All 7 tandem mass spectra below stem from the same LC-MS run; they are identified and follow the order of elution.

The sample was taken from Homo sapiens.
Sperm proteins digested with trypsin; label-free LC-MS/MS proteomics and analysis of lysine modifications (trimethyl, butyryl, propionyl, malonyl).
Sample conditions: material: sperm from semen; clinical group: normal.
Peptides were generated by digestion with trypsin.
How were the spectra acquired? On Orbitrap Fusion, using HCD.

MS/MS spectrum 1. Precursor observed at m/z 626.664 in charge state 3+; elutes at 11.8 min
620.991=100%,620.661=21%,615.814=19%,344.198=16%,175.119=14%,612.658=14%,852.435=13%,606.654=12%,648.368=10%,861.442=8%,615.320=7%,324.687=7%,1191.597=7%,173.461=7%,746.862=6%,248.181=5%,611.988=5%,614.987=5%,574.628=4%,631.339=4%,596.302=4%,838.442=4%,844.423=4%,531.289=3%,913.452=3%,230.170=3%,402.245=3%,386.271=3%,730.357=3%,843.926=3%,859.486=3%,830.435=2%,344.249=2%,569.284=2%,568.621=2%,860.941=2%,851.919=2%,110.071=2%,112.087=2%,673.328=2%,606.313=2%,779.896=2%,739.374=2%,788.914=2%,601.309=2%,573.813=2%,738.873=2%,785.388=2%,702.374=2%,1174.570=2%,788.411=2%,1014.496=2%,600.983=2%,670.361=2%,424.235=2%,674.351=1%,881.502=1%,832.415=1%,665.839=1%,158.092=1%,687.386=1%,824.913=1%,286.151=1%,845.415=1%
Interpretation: [TMT6plex]-RFDAQTGADREVQR, high
Chemical formula: C75[13C]4H129N26[15N]O26 | Calculated mass: 1876.9707 Da
Explained peaks: Imm-R-NH3 112.087 | y1-NH3 158.092 | y1 175.119 | whole tag 230.170 | y2-NH3 286.151 | b3²⁺ 324.687 | y5²⁺ 344.198 | b1 386.271 | y3 402.245 | b5²⁺ 424.235 | y4 531.289 | b9²⁺ 596.302 | y11²⁺ 615.814 | parent-H2O³⁺ 620.661 | parent-NH3³⁺ 620.991 | b3-NH3 631.339 | b3 648.368 | b10-NH3²⁺ 665.839 | y5-NH3 670.361 | y12²⁺ 673.328 | b10²⁺ 674.351 | y5 687.386 | b4-NH3 702.374 | b11-NH3²⁺ 730.357 | b11²⁺ 738.873 | b11²⁺ M+1 739.374 | y13²⁺ 746.862 | b12-NH3²⁺ 779.896 | y6-NH3 785.388 | b12²⁺ 788.411 | b12²⁺ M+1 788.914 | b5-NH3 830.435 | b13-NH3²⁺ 843.926 | b13-NH3²⁺ M+1 844.423 | b13²⁺ 852.435 | y8-NH3 913.452 | y9-NH3 1014.496 | b9-NH3 1174.570 | b9 1191.597

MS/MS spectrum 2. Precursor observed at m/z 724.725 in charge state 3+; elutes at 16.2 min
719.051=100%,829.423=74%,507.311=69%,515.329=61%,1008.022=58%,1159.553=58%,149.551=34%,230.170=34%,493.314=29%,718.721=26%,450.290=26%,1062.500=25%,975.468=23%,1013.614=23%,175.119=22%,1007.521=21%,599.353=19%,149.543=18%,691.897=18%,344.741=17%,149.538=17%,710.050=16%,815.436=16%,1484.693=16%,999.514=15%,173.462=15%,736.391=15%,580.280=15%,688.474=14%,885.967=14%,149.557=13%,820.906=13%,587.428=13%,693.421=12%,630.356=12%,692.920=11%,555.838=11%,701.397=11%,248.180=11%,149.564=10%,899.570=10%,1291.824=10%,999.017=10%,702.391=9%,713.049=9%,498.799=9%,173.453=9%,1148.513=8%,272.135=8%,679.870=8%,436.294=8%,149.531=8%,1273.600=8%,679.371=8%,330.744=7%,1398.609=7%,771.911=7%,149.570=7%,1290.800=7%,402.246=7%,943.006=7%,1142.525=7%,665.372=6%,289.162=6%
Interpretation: [TMT6plex]-K[TMT6plex]TPNNPSC[Carbamidomethyl]NADLINR, high
Chemical formula: C85[13C]8H156N26[15N]2O29S | Calculated mass: 2171.1523 Da
Explained peaks: y1 175.119 | whole tag 230.170 | y2-NH3 272.135 | y2 289.162 | b2²⁺ 344.741 | y3 402.246 | b4²⁺ 450.290 | b5-NH3²⁺ 498.799 | b5²⁺ 507.311 | y4 515.329 | b6²⁺ 555.838 | y10²⁺ 580.280 | b1 587.428 | b7²⁺ 599.353 | y5 630.356 | b8²⁺ 679.371 | b8²⁺ M+1 679.870 | b2 688.474 | y6 701.397 | parent-H2O³⁺ 718.721 | parent-NH3³⁺ 719.051 | b9²⁺ 736.391 | b10²⁺ 771.911 | y7 815.436 | b11-NH3²⁺ 820.906 | b11²⁺ 829.423 | b12²⁺ 885.967 | b4 899.570 | y8 975.468 | b5 1013.614 | y9 1062.500 | y10-NH3 1142.525 | y10 1159.553 | y11 1273.600 | y13 1484.693

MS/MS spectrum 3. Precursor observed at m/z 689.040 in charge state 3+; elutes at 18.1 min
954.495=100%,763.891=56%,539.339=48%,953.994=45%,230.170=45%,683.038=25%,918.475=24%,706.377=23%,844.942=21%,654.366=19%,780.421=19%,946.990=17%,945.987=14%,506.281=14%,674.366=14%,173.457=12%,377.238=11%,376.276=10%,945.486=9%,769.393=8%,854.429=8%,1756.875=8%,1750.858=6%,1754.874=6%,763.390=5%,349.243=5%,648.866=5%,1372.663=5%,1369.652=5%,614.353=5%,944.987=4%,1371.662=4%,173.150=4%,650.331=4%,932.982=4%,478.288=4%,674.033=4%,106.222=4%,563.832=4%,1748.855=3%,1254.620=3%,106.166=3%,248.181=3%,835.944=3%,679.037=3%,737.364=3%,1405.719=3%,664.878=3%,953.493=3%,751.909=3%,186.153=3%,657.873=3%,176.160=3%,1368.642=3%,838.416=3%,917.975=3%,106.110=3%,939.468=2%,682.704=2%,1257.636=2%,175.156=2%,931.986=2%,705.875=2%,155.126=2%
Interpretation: [TMT6plex]-FEGSSTTK[TMT6plex]DDYK[TMT6plex], high
Chemical formula: C83[13C]12H148N17[15N]3O30 | Calculated mass: 2064.0984 Da
Explained peaks: whole tag 230.170 | a1 349.243 | y1 376.276 | b1 377.238 | a2 478.288 | b2 506.281 | y2 539.339 | y5²⁺ 563.832 | y6²⁺ 614.353 | b8²⁺ 648.866 | b4 650.331 | y3 654.366 | y7²⁺ 664.878 | parent-H2O³⁺ 683.038 | b9²⁺ 706.377 | b5 737.364 | y9²⁺ 751.909 | b10²⁺ 763.891 | y4 769.393 | y10²⁺ 780.421 | b6 838.416 | y11²⁺ 844.942 | b7 939.468

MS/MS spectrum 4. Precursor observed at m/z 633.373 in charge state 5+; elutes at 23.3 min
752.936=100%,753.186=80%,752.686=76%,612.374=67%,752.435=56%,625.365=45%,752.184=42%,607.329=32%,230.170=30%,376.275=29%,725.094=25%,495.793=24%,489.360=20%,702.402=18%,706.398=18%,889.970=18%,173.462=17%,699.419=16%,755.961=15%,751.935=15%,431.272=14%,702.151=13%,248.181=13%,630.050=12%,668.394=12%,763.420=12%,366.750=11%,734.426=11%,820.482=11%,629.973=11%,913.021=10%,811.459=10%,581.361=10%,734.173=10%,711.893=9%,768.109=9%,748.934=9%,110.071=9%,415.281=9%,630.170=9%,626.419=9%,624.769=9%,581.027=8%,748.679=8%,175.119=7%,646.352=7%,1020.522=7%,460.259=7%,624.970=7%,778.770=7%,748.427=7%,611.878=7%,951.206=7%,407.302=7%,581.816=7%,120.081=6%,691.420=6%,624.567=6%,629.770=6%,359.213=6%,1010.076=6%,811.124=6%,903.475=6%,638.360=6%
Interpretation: [TMT6plex]-ELK[TMT6plex]PTK[TMT6plex]PMQFLGDEETVRK[TMT6plex], high
Chemical formula: C131[13C]16H244N30[15N]4O39S | Calculated mass: 3161.8294 Da
Explained peaks: Imm-F 120.081 | whole tag 230.170 | b1 359.213 | y4²⁺ 366.750 | y1 376.275 | b3²⁺ 415.281 | y5²⁺ 431.272 | y6²⁺ 495.793 | b9³⁺ 581.027 | b9³⁺ M+1 581.361 | y8²⁺ 581.816 | parent-H2O⁵⁺ 629.770 | parent-NH3⁵⁺ 629.973 | b10³⁺ 630.050 | parent-NH3⁵⁺ M+1 630.170 | y9²⁺ 638.360 | y10²⁺ 711.893 | b13³⁺ 725.094 | b14³⁺ 768.109 | y16³⁺ 778.770 | b15³⁺ 811.124 | b15³⁺ M+1 811.459 | y13²⁺ 889.970

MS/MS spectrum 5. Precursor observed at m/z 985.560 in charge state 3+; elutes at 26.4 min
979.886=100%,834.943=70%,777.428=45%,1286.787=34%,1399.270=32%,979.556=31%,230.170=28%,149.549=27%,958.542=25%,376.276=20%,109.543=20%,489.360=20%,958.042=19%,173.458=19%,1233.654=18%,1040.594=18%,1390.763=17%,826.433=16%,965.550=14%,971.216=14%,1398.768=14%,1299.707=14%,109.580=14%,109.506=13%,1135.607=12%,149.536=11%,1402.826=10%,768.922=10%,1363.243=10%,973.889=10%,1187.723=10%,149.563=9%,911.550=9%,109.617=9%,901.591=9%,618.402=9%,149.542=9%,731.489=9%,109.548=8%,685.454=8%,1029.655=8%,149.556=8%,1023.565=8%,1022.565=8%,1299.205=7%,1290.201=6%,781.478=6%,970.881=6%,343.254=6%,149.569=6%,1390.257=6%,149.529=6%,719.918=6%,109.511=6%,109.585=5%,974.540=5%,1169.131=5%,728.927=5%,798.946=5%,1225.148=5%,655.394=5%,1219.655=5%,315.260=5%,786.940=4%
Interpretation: [TMT6plex]-IVSRPEELREDDVGTGAGLLEIK[TMT6plex], high
Chemical formula: C123[13C]8H222N32[15N]2O42 | Calculated mass: 2953.6490 Da
Explained peaks: whole tag 230.170 | a1 315.260 | b1 343.254 | y1 376.276 | y2 489.360 | y3 618.402 | b9²⁺ 655.394 | b4 685.454 | b10²⁺ 719.918 | y4 731.489 | b11-NH3²⁺ 768.922 | b11²⁺ 777.428 | b12-NH3²⁺ 826.433 | b12²⁺ 834.943 | y6 901.591 | b6 911.550 | y16²⁺ 958.042 | y16²⁺ M+1 958.542 | parent-H2O³⁺ 979.556 | parent-NH3³⁺ 979.886 | y17²⁺ 1022.565 | b7-NH3 1023.565 | y8 1029.655 | b7 1040.594 | y19²⁺ 1135.607 | b20²⁺ 1169.131 | y10 1187.723 | b21-NH3²⁺ 1225.148 | b21²⁺ 1233.654 | y11 1286.787 | b22²⁺ 1290.201

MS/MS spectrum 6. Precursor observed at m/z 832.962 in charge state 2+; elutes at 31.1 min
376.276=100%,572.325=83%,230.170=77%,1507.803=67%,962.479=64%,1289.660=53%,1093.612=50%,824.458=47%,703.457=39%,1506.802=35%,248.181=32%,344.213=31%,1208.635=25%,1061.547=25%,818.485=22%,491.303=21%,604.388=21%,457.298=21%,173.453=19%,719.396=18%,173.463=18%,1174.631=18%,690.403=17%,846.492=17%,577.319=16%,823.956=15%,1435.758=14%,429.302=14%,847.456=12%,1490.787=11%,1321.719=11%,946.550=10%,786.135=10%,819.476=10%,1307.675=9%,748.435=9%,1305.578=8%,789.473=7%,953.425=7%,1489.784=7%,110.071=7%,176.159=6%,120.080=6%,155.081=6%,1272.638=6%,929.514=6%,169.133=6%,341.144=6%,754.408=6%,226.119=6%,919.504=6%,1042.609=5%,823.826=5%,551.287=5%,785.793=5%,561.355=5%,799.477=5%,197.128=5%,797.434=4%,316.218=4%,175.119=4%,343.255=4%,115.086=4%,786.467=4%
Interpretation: [TMT6plex]-NLDFQDVLDK[TMT6plex], fairly high
Chemical formula: C69[13C]8H123N15[15N]2O23 | Calculated mass: 1663.9187 Da
Explained peaks: Imm-F 120.080 | whole tag 230.170 | a1 316.218 | b1 344.213 | y1 376.276 | a2 429.302 | b2 457.298 | y2 491.303 | b3 572.325 | y3 604.388 | y4 703.457 | b4 719.396 | y5 818.485 | parent-H2O²⁺ 823.956 | parent-NH3²⁺ 824.458 | b5 847.456 | y6-NH3 929.514 | y6 946.550 | b6 962.479 | b7 1061.547 | y7 1093.612 | b8 1174.631 | y8 1208.635 | b9-NH3 1272.638 | b9 1289.660 | y9 1321.719

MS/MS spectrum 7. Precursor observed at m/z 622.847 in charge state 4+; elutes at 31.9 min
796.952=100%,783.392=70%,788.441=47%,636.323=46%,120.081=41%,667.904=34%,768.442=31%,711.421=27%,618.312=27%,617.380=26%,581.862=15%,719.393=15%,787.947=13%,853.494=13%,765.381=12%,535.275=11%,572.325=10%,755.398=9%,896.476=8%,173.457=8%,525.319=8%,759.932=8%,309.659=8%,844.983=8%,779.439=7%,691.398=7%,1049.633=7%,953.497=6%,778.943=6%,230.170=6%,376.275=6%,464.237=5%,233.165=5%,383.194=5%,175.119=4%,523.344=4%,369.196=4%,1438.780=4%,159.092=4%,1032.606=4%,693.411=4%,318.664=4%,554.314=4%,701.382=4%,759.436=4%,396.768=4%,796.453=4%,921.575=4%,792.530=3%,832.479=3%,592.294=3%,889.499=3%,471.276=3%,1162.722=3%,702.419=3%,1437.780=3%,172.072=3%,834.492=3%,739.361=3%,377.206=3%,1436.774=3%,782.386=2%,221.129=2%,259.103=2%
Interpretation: [TMT6plex]-M[Oxidation]SATFIGNSTAIQELFK[TMT6plex]R, fairly high
Chemical formula: C105[13C]8H184N26[15N]2O32S | Calculated mass: 2487.3561 Da
Explained peaks: Imm-F 120.081 | internal GN 172.072 | y1 175.119 | whole tag 230.170 | internal GNS 259.103 | b1 377.206 | y4²⁺ 396.768 | b2 464.237 | b3-CH4SO 471.276 | y6²⁺ 525.319 | b3 535.275 | b4-CH4SO 572.325 | y7²⁺ 581.862 | y8²⁺ 617.380 | b4-H2O 618.312 | b4 636.323 | y9²⁺ 667.904 | y10-H2O²⁺ 702.419 | y10²⁺ 711.421 | b5-CH4SO 719.393 | a5 755.398 | y11-H2O²⁺ 759.436 | y11-NH3²⁺ 759.932 | b5-H2O 765.381 | y11²⁺ 768.442 | b5 783.392 | y12-H2O²⁺ 787.947 | y12-NH3²⁺ 788.441 | y4 792.530 | y12²⁺ 796.952 | b6-CH4SO 832.479 | y13-NH3²⁺ 844.983 | y13²⁺ 853.494 | b7-CH4SO 889.499 | b6 896.476 | y5 921.575 | b7 953.497 | y6-NH3 1032.606 | y6 1049.633 | y7 1162.722